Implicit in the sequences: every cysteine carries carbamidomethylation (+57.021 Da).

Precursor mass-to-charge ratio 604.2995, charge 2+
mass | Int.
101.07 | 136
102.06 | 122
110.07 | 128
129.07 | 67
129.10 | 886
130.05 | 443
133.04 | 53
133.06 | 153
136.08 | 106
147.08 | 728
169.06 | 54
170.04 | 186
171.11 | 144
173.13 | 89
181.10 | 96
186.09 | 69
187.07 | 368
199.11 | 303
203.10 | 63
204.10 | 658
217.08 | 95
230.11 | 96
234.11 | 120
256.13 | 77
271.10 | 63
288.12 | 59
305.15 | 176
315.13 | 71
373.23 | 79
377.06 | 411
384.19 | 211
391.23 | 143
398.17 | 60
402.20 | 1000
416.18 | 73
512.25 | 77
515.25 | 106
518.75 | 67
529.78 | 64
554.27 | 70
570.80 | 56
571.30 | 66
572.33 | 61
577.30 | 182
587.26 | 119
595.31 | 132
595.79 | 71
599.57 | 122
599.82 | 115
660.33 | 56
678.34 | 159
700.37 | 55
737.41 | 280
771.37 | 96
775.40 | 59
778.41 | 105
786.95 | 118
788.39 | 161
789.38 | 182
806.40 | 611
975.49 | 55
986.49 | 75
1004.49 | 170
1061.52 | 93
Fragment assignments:
imm(Q) 101.07
imm(E) 102.06
y1-18 129.07
y1-17 130.05
imm(Y) 136.08
y1 147.08
internal PT-28 171.11
internal PT-18 181.10
y2-18 186.09
y2-17 187.07
internal PT 199.11
y2 204.10
internal TQ 230.11
internal PTG 256.13
y3-17 288.12
y3 305.15
b3-18 373.23
y4-18 384.19
b3 391.23
y4 402.20
internal GETQ 416.18
y5-18 512.25
b5 577.30
precursor-17(2+) 595.79
b6-18 660.33
b6 678.34
a7 778.41
b7-18 788.39
b7-17 789.38
b7 806.40
b9-18 986.49
b10 1061.52
Suggested sequence: KYVGETQPTGQ (prob. 0.99)
PTMs: none
Molecular formula: C52H82N14O19
Calculated monoisotopic mass: 1206.5881 Da
Bonds covered: 7 of 10
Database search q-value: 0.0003
Measured neutral mass: 1206.584 Da
Order taken from the database: K1-V3, G4-E5

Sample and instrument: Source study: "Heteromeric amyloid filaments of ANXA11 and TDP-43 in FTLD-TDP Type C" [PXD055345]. Biological source: Homo sapiens. The sample: material: prefrontal cortex, sarkosyl-insoluble filament extract; clinical group: FTLD-TDP type C; extract: sarkosyl-insoluble, chymotrypsin digest; fraction: 1. The protein sample was treated with chymotrypsin for digestion. The measurements used Q Exactive Plus as the mass spectrometer and HCD for fragmentation.